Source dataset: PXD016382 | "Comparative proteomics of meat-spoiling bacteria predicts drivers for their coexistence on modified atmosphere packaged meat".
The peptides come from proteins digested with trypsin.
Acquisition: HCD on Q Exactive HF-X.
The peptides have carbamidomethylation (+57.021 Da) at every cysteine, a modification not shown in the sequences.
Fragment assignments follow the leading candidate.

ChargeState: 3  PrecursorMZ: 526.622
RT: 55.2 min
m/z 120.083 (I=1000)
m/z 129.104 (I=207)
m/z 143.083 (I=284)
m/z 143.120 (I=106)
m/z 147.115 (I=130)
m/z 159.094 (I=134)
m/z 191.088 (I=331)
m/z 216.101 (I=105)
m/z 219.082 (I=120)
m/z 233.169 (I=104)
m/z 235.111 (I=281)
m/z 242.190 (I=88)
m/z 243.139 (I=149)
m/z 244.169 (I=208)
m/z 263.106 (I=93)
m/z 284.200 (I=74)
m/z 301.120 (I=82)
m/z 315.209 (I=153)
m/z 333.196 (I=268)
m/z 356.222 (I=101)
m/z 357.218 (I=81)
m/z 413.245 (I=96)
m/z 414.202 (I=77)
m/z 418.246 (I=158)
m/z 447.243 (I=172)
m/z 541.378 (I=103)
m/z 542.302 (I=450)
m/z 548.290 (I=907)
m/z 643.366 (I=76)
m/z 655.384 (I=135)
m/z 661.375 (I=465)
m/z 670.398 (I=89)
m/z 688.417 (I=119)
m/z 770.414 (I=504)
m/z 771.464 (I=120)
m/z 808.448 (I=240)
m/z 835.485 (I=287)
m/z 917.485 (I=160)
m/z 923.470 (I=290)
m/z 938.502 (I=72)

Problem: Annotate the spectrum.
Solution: 147.115 y1; 333.196 y2; 447.243 y3; 548.290 y4; 661.375 y5; 808.448 y6; 923.470 y7; 242.190 b2; 357.218 b3; 542.302 b5; 655.384 b6; 770.414 b7; 917.485 b8; 129.104 y1-H2O; 643.366 y5-H2O; 216.101 TN internal; 235.111 DF-CO internal; 263.106 DF internal; 301.120 DQG internal; 414.202 IDQG internal; 120.083 imm. F; 159.094 imm. W

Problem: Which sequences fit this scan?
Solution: KIDQGIDFLTNWK (99%)
Looks chimeric with: SMFM[Oxidation]LLAPK (2+), giving 219.082 b2; 244.169 y2; 315.209 y3; 541.378 y5; 688.417 y6; 835.485 y7